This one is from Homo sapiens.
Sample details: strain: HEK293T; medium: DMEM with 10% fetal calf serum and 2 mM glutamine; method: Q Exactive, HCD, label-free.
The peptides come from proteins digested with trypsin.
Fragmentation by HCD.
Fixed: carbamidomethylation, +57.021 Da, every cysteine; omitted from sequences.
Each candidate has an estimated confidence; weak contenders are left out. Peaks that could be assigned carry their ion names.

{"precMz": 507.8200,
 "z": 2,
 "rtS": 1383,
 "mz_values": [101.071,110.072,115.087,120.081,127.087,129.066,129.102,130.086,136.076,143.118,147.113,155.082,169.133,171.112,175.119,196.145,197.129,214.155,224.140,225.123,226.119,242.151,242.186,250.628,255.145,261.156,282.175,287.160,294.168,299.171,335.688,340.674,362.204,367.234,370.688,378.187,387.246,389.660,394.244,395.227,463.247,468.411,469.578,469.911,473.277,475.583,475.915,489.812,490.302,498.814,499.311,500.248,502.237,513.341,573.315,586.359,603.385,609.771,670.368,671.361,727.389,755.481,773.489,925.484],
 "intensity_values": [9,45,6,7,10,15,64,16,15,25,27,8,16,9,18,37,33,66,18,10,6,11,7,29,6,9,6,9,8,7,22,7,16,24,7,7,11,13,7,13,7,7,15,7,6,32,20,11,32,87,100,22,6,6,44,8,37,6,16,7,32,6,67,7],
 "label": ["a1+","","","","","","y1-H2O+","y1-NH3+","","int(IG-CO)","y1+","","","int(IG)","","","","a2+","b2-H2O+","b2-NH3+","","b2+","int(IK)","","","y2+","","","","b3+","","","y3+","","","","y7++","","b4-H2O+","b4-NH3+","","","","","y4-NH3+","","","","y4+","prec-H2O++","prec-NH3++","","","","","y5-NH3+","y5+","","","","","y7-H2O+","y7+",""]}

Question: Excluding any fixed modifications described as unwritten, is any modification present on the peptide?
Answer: No, none.

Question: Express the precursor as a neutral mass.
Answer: The m/z less the proton mass (1.00728), all multiplied by 2, is 1013.625 Da.

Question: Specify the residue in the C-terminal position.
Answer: Lysine, written K.

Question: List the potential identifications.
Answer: QIGIIKTNK
Estimated confidence: almost certain

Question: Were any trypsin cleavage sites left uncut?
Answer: No cut occurred after K6, so the count is 1.

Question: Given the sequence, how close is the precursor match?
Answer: Error in ppm: +2.1 (calculated m/z 507.8189).

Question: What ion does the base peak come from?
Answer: Peak m/z 499.311 -> prec-NH3++: the whole peptide after loss of ammonia.

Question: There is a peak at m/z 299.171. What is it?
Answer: Identity of m/z 299.171: b3+ - the first 3 residues (QIG), charge 1+.